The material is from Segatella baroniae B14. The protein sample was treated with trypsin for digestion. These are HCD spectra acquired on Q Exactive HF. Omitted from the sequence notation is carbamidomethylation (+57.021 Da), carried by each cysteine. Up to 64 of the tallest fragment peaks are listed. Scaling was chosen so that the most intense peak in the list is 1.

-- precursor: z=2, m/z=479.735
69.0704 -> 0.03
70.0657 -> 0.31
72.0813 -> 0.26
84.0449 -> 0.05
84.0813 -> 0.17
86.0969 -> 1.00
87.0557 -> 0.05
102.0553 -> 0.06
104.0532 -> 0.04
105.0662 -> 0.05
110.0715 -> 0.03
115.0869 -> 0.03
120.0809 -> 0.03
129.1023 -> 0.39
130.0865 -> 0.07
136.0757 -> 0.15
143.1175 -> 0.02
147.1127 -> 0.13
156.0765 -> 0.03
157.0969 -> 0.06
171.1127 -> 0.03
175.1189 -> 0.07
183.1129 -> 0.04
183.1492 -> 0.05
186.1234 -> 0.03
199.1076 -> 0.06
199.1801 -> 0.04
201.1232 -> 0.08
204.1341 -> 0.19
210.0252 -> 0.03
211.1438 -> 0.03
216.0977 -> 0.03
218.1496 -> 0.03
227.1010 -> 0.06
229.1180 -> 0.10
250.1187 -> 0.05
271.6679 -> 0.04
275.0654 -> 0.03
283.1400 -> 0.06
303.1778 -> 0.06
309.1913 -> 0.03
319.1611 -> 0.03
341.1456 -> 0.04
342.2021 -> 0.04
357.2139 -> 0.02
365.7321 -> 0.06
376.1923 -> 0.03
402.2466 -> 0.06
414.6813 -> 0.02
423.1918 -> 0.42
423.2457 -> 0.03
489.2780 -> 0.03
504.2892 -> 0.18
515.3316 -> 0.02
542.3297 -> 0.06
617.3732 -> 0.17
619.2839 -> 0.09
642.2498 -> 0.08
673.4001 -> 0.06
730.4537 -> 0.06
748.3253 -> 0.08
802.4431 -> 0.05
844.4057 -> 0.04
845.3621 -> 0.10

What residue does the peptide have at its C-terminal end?
It is lysine (K).

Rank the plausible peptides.
IPENWDGK - high

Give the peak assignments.
147.11 = y1; 204.13 = y2; 319.16 = y3; 619.28 = y5; 748.33 = y6; 423.19 = y7++; 211.14 = b2; 129.10 = y1-H2O; 130.09 = y1-NH3; 186.12 = y2-H2O; 414.68 = y7-NH3++; 183.15 = a2; 199.11 = internal PE-CO; 227.10 = internal PE; 341.15 = internal PEN; 642.25 = internal PENWD; 70.07 = P immonium; 84.04 = E-H2O immonium; 84.08 = K-NH3 immonium; 86.10 = L/I immonium; 87.06 = N immonium; 102.06 = E immonium

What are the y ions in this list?
y1, y2, y3, y5, y6 and y7.

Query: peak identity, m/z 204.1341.
mz=204.1341; ion=y2; description=the last 2 residues (GK), charge 1+

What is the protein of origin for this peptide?
Beta-galactosidase (PBR_1723, D8DW02), residues 159 to 166.